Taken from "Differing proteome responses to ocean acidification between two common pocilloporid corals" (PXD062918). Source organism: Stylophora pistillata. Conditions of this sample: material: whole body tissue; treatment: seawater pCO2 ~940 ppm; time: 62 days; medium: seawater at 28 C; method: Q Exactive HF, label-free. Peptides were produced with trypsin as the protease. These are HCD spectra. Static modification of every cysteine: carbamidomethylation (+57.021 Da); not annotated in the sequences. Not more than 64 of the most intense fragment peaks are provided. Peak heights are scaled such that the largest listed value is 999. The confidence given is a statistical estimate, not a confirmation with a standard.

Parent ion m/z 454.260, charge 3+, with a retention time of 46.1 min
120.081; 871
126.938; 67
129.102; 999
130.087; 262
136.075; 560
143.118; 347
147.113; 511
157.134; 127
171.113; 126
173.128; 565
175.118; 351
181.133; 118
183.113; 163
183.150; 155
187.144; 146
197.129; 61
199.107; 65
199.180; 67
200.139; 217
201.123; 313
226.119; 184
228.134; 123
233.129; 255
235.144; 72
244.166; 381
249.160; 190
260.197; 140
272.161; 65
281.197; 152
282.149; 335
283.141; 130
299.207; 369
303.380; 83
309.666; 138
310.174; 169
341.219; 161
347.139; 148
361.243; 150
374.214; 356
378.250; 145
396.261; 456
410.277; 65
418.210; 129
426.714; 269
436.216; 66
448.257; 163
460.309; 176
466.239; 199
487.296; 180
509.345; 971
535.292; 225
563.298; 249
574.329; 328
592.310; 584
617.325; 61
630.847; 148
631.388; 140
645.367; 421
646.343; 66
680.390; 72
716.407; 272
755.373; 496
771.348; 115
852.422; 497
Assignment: KAVPLPYGPQYK
How sure: very high, 99%
Theoretical neutral mass: 1359.7551 Da
Bond coverage: 9 of 11
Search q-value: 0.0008
Protein match: Insoluble matrix shell protein 1 (AWC38_SpisGene15329, A0A2B4RUG7)
Location: 266-277
Precursor neutral mass: 1359.758 Da
Residues whose order the peaks leave open: K1-A2, P9-Q10
Matched peaks:
* 147.113 = y1
* 310.174 = y2
* 535.292 = y4
* 592.310 = y5
* 755.373 = y6
* 852.422 = y7
* 426.714 = y7++
* 200.139 = b2
* 299.207 = b3
* 396.261 = b4
* 509.345 = b5
* 129.102 = y1-H2O
* 130.087 = y1-NH3
* 183.113 = b2-NH3
* 281.197 = b3-H2O
* 378.250 = b4-H2O
* 448.257 = prec-H2O+++
* 283.141 = internal-GPQ
* 136.075 = immonium Y
Likely also present: SIAM(ox)QVAASLAQR/3 at m/z 454.58, with y1 175.118, b2 201.123, b3 272.161, y3 374.214, y4 487.296, y5 574.329, y6 645.367, y7 716.407